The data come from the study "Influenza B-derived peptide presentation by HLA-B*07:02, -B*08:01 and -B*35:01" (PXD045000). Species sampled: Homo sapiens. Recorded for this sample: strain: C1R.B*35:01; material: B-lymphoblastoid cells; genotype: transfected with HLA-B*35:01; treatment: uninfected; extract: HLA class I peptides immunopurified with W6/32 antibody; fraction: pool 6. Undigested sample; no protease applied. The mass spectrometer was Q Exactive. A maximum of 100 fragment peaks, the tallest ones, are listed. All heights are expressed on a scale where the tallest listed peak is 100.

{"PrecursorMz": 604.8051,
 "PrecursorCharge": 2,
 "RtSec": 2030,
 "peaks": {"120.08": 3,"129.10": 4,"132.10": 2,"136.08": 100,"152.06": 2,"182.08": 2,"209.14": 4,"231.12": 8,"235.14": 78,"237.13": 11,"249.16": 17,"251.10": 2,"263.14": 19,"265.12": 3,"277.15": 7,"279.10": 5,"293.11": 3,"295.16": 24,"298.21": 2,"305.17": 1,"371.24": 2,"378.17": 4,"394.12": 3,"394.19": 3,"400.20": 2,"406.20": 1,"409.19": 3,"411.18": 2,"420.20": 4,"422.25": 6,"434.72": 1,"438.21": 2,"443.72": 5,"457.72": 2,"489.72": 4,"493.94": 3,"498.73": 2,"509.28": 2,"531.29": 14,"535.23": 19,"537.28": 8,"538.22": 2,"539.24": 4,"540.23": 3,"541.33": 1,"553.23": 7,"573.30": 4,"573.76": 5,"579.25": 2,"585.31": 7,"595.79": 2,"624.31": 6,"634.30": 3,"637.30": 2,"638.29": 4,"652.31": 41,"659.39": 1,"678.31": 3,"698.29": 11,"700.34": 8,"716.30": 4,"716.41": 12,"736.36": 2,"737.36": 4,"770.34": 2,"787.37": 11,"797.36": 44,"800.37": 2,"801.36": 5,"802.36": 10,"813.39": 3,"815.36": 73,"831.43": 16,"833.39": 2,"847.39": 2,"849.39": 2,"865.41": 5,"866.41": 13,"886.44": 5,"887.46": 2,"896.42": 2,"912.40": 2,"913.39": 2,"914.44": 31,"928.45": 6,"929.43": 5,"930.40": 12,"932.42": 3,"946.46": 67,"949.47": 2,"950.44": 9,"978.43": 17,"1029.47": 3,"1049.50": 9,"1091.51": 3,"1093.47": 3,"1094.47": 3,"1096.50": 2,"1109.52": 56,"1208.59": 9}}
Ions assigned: y(1) at 132.10, Y immonium at 136.08, HV-CO internal at 209.14, a(2) at 235.14, HV internal at 237.13, YD-CO internal at 251.10, b(2) at 263.14, y(2)-H2O at 277.15, YD internal at 279.10, y(2) at 295.16, b(3) at 378.17, YDD internal at 394.12, HVY internal at 400.20, GKHV internal at 422.25, DGKH internal at 438.21, b(8)²⁺ at 457.72, y(4) at 531.29, b(6) at 678.31, y(6) at 716.41, a(7) at 787.37, b(7)-H2O at 797.36, b(7) at 815.36, y(7) at 831.43, a(8) at 886.44, b(8)-H2O at 896.42, b(8) at 914.44, y(8)-H2O at 928.45, y(8)-NH3 at 929.43, y(8) at 946.46, y(9)-H2O at 1091.51, y(9) at 1109.52, precursor at 1208.59
Sequences that fit: {"VYDDGKHVYL": "99%"}
Mods: none | Molecular formula: C56H81N13O17 | Precursor mass error: +6.9 ppm | Share of listed intensity explained: 65% | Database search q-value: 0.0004 | From protein: Ribosomal protein S6 kinase alpha-1 (RPS6KA1, Q15418) | Position in protein: 478-487 | Stretches of unproven order: G5-K6